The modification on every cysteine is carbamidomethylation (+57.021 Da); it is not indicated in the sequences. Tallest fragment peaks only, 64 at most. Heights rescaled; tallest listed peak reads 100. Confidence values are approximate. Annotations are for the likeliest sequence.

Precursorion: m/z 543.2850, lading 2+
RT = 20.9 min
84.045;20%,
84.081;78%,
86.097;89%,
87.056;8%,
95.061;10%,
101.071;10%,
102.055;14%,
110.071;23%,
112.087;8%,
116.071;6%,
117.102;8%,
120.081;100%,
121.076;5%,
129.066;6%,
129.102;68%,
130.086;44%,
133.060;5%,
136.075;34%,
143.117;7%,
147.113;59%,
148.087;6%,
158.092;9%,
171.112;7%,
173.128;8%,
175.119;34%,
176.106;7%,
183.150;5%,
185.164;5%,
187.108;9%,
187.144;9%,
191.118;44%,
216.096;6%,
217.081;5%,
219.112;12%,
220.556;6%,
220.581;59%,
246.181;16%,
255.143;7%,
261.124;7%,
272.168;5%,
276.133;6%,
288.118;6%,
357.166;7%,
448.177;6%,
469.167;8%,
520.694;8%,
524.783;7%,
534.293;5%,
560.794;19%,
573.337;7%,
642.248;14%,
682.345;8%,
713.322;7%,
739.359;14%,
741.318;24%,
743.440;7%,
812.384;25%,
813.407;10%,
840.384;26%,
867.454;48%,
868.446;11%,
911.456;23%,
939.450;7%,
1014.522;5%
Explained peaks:
147.113 → y1
246.181 → y2
867.454 → y9
1014.522 → y10
219.112 → b2
276.133 → b3
642.248 → b7
741.318 → b8
840.384 → b9
939.450 → b10
129.102 → y1-H2O
130.086 → y1-NH3
191.118 → a2
713.322 → a8
812.384 → a9
911.456 → a10
216.096 → internal-GGT
84.081 → Imm-K-NH3
120.081 → Imm-F
Putative IDs:
* AFGGGTEVVVK and a sodium ion in place of a proton (+21.982 Da), position not fixed by the fragments | 0.90
Neutral mass: 1084.555 Da

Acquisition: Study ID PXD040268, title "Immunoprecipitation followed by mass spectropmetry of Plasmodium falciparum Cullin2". The analysed material came from Plasmodium falciparum 3D7. The sample: material: asexual blood-stage parasites (saponin-isolated); extract: anti-HA immunoprecipitate. Proteolysis was carried out with trypsin. The instrument in this experiment was Q Exactive HF; ions were fragmented by HCD.